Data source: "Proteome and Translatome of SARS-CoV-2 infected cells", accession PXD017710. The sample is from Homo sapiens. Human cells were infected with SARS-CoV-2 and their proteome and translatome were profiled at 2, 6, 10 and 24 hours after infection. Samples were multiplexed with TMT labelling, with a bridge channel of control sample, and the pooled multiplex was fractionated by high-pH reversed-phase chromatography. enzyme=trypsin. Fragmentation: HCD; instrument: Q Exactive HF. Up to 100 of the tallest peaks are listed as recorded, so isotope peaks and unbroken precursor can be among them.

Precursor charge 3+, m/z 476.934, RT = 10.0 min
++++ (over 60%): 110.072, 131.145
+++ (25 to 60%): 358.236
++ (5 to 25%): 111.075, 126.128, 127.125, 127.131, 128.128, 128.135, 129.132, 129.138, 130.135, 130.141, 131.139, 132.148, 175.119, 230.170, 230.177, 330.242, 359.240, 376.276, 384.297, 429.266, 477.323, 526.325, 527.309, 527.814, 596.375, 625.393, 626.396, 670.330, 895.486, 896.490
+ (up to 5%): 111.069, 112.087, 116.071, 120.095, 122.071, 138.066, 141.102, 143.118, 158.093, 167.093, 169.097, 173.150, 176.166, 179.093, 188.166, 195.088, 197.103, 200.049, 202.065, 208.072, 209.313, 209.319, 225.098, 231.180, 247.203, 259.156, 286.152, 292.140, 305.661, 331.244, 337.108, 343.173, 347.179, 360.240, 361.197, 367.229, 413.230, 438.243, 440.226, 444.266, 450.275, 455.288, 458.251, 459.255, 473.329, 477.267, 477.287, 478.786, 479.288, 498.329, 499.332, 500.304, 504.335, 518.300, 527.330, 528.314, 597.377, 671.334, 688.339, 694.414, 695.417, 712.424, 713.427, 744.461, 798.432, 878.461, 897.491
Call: (tmt)-HQDTASSPK(tmt)
Match confidence: 0.80
Precursor neutral mass: 1427.780 Da
Fragment matches: reporter ion at 131.145, imm. H at 110.072, whole tag at 230.170, reporter ion at 129.132, reporter ion at 130.135, reporter ion at 127.131, reporter ion at 129.138, reporter ion at 128.135, reporter ion at 131.139, reporter ion at 128.128, reporter ion at 130.141, reporter ion at 127.125, reporter ion at 126.128, y1 at 376.276, imm. H 13C at 111.075, reporter ion 13C at 132.148, y2 at 473.329, b3++ at 305.661, b1 at 367.229, b4-H2O++ at 347.179